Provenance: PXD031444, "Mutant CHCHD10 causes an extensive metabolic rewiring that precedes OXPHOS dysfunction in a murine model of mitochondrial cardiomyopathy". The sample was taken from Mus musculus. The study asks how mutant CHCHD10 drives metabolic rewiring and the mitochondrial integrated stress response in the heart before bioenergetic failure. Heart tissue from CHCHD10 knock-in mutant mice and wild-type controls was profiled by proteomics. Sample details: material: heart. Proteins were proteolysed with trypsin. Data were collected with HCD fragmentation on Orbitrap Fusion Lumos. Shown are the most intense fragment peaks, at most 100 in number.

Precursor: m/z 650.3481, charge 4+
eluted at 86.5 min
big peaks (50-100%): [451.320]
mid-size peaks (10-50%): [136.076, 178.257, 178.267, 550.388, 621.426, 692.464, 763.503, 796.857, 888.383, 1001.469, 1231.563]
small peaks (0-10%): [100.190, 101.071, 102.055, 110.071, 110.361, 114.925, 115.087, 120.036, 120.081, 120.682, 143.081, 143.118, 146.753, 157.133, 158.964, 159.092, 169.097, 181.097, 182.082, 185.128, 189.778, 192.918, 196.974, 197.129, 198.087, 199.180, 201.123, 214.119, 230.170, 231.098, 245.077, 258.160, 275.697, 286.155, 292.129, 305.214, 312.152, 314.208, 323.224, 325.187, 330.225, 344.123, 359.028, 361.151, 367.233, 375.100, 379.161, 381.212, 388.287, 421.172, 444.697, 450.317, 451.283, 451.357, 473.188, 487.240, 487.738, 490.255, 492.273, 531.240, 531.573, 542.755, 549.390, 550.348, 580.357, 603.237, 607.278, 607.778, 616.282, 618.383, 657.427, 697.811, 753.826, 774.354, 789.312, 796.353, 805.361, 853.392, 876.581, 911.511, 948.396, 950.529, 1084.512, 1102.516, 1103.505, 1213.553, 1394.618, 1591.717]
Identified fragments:
101.07,Imm-Q
102.06,Imm-E
115.09,int(AA-CO)
136.08,Imm-Y
143.08,int(AA)
157.13,int(LA-CO)
159.09,Imm-W
185.13,int(LA)
201.12,int(SI)
214.12,int(AAA)
231.10,int(TE)
245.08,int(DE)
258.16,a2
275.70,y2^2
286.16,b2
292.13,int(YQ)
305.21,intact tag
314.21,int(SIL)
361.15,int(YQS-H2O)
379.16,int(YQS)
421.17,int(EYQ)
444.70,b7^2
451.32,y1
473.19,int(DEDI)
542.76,b9-H2O^2
550.39,y2
607.28,b10-H2O^2
607.78,b10-NH3^2
616.28,b10^2
621.43,y3
692.46,y4
697.81,b11^2
763.50,y5
796.35,b13-H2O^2
796.86,b13-NH3^2
805.36,b13^2
853.39,b14-NH3^2
876.58,y6
888.38,b7
1001.47,b8
1084.51,b9-H2O
1102.52,b9
1213.55,b10-H2O
1231.56,b10
1394.62,b11
1591.72,b13-H2O
Candidate: VWSRDEDITEYQSILAAAVK(tmtpro)
Probability: 99%
Precursor error: -1.1 ppm; Backbone bonds with an ion: 13 of 19; Protein: Glutathione S-transferase kappa 1 (Gstk1, Q9DCM2); Protein positions: 125-144; Species: Mus musculus; Neutral mass: 2597.363 Da; Residues whose order the peaks leave open: V1-W2, S3-D7, Q12-S13